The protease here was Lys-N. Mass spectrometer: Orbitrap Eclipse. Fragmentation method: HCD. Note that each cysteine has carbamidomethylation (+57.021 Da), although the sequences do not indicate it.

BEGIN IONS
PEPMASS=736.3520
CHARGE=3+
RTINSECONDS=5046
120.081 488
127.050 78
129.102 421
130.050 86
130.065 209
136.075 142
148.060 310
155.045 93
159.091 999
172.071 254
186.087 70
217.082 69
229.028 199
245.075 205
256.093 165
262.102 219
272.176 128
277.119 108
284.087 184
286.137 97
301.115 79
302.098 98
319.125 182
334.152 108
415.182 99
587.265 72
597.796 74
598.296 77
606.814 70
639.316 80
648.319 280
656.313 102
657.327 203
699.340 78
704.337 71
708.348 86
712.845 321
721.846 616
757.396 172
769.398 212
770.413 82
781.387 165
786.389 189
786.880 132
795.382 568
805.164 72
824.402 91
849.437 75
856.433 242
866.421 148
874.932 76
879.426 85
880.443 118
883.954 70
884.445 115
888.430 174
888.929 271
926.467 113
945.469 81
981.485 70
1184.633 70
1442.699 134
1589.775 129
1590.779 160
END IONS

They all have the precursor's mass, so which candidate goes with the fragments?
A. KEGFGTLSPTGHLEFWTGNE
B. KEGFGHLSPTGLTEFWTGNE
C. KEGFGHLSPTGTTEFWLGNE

Selected: C, KEGFGHLSPTGTTEFWLGNE.

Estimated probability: 0.99
Ions assigned:
- imm F, 120.081
- y1-H2O, 130.050
- y1, 148.060
- imm W, 159.091
- int. GN, 172.071
- y2-NH3, 245.075
- y2, 262.102
- int. EF, 277.119
- int. SPT, 286.137
- y3-H2O, 301.115
- y3-NH3, 302.098
- y3, 319.125
- int. FW, 334.152
- y4-NH3, 415.182
- int. PTGTTE, 587.265
- b12-H2O^2, 597.796
- b12-NH3^2, 598.296
- b12^2, 606.814
- b13-H2O^2, 648.319
- b6, 656.313
- b13^2, 657.327
- b14-H2O^2, 712.845
- b14^2, 721.846
- b7, 769.398
- b15-H2O^2, 786.389
- b15-NH3^2, 786.880
- b15^2, 795.382
- b8, 856.433
- b16-H2O^2, 879.426
- b16^2, 888.430
- b16^2 M+1, 888.929
- b14, 1442.699
- b15, 1589.775
- b15 M+1, 1590.779